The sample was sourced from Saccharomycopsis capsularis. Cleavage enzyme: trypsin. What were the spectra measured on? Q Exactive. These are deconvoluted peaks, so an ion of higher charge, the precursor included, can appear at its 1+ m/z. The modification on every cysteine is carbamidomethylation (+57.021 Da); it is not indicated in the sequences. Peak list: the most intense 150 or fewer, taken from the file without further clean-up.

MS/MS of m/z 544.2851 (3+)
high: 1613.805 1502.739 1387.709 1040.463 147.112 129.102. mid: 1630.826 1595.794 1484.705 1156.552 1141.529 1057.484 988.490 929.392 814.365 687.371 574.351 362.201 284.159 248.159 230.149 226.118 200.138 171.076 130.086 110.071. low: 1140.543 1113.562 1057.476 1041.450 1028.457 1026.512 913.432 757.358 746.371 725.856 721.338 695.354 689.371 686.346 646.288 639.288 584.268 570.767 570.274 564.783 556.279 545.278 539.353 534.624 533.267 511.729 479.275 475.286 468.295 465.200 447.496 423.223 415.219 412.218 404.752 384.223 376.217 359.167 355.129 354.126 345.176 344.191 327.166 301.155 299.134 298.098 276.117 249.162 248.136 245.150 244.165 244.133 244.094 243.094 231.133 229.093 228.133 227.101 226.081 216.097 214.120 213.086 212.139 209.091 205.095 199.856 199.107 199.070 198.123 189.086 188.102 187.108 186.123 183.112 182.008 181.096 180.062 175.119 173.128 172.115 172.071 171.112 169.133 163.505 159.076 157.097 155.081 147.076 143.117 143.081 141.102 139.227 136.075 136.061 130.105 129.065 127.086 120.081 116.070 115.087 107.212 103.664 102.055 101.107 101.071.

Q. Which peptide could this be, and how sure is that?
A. KDSRPQTEDVLNTK, very high

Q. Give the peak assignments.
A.
ion	m/z
immonium Q	101.071
a1	101.107
immonium E	102.055
y2-17^2	116.070
y1-18	129.102
y1-17	130.086
y1-18 iso1	130.105
y1	147.112
NT-28 internal	188.102
LN-28 internal	200.138
NT internal	216.097
b2-18	226.118
b2-17	227.101
LN internal	228.133
y2-18	230.149
y2-17	231.133
b4^2	244.133
y2	248.159
y2 iso1	249.162
PQT internal	327.166
y3-18	344.191
y3-17	345.176
DSR internal	359.167
y3	362.201
y4	475.286
b10-17^2	570.274
y5	574.351
y6	689.371
b6-17	695.354
b9-17	1040.463
b9	1057.484
b10	1156.552
y12	1387.709
b13	1484.705
y13	1502.739
precursor	1630.826